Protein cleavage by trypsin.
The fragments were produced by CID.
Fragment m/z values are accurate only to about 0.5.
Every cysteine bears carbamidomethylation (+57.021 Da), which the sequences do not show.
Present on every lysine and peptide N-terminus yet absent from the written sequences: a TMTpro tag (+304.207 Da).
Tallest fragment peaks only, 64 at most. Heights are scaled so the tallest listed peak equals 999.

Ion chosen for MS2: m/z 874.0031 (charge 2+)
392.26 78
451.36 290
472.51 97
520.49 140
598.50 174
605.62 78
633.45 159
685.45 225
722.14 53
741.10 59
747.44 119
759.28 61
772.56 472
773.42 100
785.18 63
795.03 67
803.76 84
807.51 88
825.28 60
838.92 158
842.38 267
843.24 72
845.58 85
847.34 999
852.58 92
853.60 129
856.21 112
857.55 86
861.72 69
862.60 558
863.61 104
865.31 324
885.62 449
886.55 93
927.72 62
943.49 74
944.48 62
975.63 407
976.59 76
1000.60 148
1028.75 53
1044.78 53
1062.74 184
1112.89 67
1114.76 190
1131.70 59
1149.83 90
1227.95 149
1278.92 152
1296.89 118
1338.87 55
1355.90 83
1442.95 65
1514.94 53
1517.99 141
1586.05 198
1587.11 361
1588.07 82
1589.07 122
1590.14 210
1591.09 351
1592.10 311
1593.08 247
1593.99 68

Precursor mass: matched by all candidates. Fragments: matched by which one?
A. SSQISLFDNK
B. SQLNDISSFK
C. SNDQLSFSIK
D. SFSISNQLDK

B, which is SQLNDISSFK. For the b and y ions, the match counts are 5 for A, 18 for B, 6 for C and 5 for D.

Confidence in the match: confident, 99%
Peak labels: {"b5": 862.60, "y4": 772.56, "y5": 885.62, "b6": 975.63, "precursor-H2O++": 865.31, "y1": 451.36, "y3": 685.45, "y7": 1114.76, "b7": 1062.74, "y2": 598.50, "b3": 633.45, "y8": 1227.95, "y6": 1000.60, "b2": 520.49, "b4": 747.44, "b9": 1296.89, "b5 M+1": 863.61, "y4 M+1": 773.42, "y5 M+1": 886.55, "b8": 1149.83, "b5-NH3": 845.58, "y9": 1355.90, "b1": 392.26, "b6 M+1": 976.59, "b8-H2O": 1131.70, "y9-NH3": 1338.87, "b7-H2O": 1044.78}